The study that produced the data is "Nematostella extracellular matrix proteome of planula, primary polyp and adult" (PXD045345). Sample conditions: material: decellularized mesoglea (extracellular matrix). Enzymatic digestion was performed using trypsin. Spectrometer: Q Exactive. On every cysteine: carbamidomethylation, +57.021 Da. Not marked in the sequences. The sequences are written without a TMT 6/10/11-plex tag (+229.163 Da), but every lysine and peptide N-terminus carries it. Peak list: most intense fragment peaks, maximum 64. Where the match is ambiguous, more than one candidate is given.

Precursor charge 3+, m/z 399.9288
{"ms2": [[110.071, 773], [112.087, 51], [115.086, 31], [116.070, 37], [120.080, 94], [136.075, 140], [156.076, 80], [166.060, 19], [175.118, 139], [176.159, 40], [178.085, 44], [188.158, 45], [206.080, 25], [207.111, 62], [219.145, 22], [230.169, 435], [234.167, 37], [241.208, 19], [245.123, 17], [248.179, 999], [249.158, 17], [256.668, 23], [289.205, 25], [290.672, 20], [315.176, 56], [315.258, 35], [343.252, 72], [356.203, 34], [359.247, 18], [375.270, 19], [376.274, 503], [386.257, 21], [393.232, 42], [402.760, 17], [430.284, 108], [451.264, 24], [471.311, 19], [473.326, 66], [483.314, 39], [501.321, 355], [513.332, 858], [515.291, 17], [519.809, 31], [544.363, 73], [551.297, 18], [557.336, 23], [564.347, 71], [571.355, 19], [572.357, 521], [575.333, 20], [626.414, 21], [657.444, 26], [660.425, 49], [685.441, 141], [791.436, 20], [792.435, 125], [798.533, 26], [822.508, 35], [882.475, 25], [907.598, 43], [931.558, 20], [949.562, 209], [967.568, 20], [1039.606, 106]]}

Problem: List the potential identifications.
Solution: ISAALHK
Estimated probability: 99%

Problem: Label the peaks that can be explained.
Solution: 110.071 is imm. H, 230.169 is cleaved tag, 315.258 is a(1), 343.252 is b(1), 359.247 is y(1)-NH3, 376.274 is y(1), 430.284 is b(2), 473.326 is a(3), 483.314 is b(3)-H2O, 501.321 is b(3), 513.332 is y(2), 544.363 is a(4), 572.357 is b(4), 626.414 is y(3), 657.444 is a(5), 685.441 is b(5)

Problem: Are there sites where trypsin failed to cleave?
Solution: Zero missed sites.

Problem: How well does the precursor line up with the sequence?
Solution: The theoretical value, m/z 399.9288, yields a relative error of -0.1 ppm.

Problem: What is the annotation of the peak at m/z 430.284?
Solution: The identity of the m/z 430.284 peak is b(2): the first 2 residues (IS), charge 1+.

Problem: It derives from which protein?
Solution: PABS domain-containing protein (NEMVEDRAFT_v1g205902, A7S2S3), residues 113 to 119.